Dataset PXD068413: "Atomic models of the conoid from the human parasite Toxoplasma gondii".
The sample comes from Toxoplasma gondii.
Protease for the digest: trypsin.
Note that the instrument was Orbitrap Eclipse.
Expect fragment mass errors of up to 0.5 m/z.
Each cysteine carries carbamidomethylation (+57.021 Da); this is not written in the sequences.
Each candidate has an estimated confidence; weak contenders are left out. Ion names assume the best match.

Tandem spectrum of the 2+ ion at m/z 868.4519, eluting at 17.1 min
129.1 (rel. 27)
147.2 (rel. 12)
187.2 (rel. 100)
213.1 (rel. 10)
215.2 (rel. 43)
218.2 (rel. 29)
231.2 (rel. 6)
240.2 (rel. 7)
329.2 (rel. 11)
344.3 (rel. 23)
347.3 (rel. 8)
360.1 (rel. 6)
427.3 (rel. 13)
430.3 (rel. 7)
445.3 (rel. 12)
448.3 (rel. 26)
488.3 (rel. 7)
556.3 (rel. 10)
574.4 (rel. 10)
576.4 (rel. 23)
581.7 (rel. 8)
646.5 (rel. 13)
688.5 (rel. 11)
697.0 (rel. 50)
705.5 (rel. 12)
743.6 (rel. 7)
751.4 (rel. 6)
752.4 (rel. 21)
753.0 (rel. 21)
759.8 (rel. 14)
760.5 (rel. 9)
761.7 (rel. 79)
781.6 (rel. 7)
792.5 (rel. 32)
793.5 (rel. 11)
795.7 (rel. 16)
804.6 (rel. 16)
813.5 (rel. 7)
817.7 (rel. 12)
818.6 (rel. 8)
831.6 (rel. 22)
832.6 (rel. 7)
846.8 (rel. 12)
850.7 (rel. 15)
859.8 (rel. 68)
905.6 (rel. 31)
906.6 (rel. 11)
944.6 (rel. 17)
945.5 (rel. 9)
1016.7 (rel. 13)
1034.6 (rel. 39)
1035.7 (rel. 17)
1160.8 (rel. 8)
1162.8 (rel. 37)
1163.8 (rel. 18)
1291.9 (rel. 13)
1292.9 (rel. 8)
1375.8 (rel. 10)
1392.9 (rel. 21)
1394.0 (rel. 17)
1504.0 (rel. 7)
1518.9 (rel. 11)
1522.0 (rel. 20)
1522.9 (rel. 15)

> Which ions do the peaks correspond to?
y1 at 147.2; y2 at 218.2; y3 at 347.3; y4 at 448.3; y5 at 576.4; y6 at 705.5; y7 at 792.5; y8 at 905.6; y9 at 1034.6; y10 at 1162.8; y11 at 1291.9; y11 2+ at 646.5; y12 at 1392.9; y12 2+ at 697.0; y13 at 1522.0; y13 2+ at 761.7; b2 at 215.2; b3 at 344.3; b4 at 445.3; b5 at 574.4; b7 at 831.6; b8 at 944.6; b10 at 1160.8; b13 at 1518.9; b14 2+ at 795.7; y1-H2O at 129.1; y3-H2O at 329.2; y4-H2O at 430.3; y6-NH3 at 688.5; y9-H2O at 1016.7; y12-NH3 at 1375.8; y13-H2O at 1504.0; y13-H2O 2+ at 752.4; b4-H2O at 427.3; b5-H2O at 556.3; b7-H2O at 813.5; a2 at 187.2; prec-H2O 2+ at 859.8; y7 M+1 at 793.5; b7 M+1 at 832.6; y8 M+1 at 906.6; b8 M+1 at 945.5; y9 M+1 at 1035.7; y10 M+1 at 1163.8; y11 M+1 at 1292.9; y12 M+1 at 1394.0; y13 M+1 at 1522.9

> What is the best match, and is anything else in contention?
TIETEKELSEKTEAK 99%